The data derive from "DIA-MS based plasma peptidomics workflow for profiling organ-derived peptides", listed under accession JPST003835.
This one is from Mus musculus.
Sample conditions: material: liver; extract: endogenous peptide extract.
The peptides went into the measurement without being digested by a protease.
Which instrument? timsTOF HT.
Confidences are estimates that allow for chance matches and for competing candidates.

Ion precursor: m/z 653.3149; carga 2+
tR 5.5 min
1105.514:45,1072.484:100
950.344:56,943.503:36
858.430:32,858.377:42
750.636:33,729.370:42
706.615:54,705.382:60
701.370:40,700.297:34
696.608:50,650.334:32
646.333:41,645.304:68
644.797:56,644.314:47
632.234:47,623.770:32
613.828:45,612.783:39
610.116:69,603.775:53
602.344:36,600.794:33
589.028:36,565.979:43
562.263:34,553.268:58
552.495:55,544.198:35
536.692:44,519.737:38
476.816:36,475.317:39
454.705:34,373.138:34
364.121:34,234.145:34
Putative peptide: VDQEEKEDVKS (high, 95%)
Elemental formula: C53H88N14O24
Monoisotopic mass: 1304.6096 Da
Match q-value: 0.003
Protein: ATP synthase peripheral stalk subunit d, mitochondrial (Atp5pd, Q9DCX2)
Species: Mus musculus
Measured neutral mass: 1304.615 Da
Residues the ladder does not order: D2-E5, K6-E7, D8-V9
Ion assignments:
* 234.145 = y2
* 705.382 = y6
* 603.775 = y10^2
* 858.377 = b7
* 1072.484 = b9
* 600.794 = b10^2
* 644.314 = prec-H2O^2
* 644.797 = prec-NH3^2
* 373.138 = DQE internal
* 645.304 = prec-NH3^2 M+1